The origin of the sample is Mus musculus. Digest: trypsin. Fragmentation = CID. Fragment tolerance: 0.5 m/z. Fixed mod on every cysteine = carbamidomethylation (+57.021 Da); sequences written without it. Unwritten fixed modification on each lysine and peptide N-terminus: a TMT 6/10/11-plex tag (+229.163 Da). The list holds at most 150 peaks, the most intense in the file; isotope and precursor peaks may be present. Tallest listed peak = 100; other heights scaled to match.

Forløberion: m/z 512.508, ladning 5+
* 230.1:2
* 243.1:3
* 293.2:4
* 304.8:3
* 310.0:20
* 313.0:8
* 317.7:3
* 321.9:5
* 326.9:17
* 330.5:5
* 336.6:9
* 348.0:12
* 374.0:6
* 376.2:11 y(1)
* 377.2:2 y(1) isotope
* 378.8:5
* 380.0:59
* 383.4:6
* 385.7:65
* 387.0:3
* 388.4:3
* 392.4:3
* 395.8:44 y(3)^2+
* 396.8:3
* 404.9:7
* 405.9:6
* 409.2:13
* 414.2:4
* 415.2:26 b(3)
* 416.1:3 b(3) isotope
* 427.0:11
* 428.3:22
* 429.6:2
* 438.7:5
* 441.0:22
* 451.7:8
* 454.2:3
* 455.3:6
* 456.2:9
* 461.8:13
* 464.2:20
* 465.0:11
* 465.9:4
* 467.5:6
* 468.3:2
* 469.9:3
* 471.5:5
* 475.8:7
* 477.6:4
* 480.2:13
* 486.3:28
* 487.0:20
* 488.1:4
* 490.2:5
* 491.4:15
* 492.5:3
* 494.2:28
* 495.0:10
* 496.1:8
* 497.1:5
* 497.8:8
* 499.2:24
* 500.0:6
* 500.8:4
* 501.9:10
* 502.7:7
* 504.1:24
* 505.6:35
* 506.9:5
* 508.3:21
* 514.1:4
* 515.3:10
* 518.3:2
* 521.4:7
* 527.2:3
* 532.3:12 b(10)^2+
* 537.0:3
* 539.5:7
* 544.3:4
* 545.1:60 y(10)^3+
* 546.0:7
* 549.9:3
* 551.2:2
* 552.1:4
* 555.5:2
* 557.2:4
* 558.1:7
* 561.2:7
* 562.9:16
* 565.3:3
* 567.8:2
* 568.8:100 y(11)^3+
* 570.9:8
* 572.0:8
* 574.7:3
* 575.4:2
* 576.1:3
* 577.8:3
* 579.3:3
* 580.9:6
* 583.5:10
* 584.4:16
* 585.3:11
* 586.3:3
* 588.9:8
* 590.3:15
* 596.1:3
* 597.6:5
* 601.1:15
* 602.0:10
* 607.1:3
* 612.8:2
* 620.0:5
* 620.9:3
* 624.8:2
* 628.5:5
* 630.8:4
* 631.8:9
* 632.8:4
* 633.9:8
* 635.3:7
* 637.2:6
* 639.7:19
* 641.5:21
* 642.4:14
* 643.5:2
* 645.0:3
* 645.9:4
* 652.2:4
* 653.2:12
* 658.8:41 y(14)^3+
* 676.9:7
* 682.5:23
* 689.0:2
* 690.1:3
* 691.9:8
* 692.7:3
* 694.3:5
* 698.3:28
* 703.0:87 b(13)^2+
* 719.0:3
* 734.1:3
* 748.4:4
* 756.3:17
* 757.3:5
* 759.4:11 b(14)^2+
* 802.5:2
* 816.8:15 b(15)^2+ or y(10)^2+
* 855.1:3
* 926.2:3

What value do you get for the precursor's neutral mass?
Mass (neutral) 2557.504 Da, computed as (m/z − 1.00728) × 5.

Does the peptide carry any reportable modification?
No, none to report.

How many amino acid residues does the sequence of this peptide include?
Number of residues: 19.

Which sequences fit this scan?
GGAVAGNVAHILDLNHGKK, confident

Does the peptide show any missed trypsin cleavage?
Count: 1. Location: after K18.

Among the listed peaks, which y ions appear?
y1, y3, y10, y11 and y14.

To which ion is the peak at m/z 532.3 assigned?
The annotation at m/z 532.3 is b(10)^2+, which stands for the first 10 residues (GGAVAGNVAH), charge 2+.